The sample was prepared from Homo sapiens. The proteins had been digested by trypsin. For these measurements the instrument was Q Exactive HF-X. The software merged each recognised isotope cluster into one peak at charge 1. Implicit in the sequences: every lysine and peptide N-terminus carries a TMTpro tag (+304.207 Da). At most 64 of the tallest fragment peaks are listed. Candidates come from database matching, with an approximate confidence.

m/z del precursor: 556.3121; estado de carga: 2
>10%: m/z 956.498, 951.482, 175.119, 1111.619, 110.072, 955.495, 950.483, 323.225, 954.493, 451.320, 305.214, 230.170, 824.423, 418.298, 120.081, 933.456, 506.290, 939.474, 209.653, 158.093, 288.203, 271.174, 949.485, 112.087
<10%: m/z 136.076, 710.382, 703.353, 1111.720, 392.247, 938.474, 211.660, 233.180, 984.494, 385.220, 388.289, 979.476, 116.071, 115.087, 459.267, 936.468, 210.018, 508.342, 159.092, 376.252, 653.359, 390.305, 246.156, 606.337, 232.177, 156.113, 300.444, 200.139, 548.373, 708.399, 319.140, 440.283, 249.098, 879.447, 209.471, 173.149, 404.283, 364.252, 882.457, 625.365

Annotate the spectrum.
175.119 y1 +R
288.203 y2 +L
459.267 y4 +GN
606.337 y5 +F
392.247 b1 +S
506.290 b2 +N
653.359 b3 +F
710.382 b4 +G
824.423 b5 +N
158.093 y1-NH3
271.174 y2-NH3
385.220 y3-NH3
703.353 y6-NH3
364.252 a1
625.365 a3
1111.619 p
319.140 int. NFG
112.087 Imm-R-NH3
120.081 Imm-F
305.214 whole tag

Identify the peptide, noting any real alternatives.
SNFGNLR - 99%

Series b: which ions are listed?
b1, b2, b3, b4 and b5.